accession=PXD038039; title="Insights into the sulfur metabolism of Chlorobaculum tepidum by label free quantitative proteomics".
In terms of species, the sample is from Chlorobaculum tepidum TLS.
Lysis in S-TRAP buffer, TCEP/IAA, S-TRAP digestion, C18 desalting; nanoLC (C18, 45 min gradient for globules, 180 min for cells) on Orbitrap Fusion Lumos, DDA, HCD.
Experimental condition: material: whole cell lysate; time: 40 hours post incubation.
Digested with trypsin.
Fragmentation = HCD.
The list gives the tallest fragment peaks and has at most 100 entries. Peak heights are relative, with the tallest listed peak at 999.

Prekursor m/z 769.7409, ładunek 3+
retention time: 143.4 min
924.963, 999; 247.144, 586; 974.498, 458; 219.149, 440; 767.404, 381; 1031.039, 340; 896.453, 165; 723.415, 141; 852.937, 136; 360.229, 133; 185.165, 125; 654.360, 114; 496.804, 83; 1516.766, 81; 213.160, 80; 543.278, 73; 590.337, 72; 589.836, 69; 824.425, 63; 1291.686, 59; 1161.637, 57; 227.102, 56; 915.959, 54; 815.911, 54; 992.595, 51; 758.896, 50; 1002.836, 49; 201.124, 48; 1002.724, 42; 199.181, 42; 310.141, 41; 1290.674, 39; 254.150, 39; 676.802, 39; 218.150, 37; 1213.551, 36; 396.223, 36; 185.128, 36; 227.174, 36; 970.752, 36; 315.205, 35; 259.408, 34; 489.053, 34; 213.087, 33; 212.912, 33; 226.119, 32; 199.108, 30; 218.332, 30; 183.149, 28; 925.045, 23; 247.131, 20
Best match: FVLVGSGNPEEGELRPQLLD[Dehydrated]R (prob. 80%)
Peaks accounted for:
185.165 → internal VL-CO
199.108 → internal PE-CO
199.181 → internal LL-CO
213.160 → internal VL
219.149 → a2
226.119 → internal PQ
227.102 → internal PE
227.174 → internal LL
247.144 → b2
360.229 → b3
496.804 → y8++
589.836 → y10++
590.337 → y10++ 13C
654.360 → y11++
723.415 → y6
758.896 → y13-NH3++
767.404 → y13++
815.911 → y14-NH3++
824.425 → y14++
852.937 → y15++
896.453 → y16++
915.959 → y17-H2O++
924.963 → y17++
974.498 → y18++
992.595 → y8
1031.039 → y19++
1161.637 → y10-NH3
1290.674 → y11-NH3
1291.686 → y11-NH3 13C
1516.766 → y13-NH3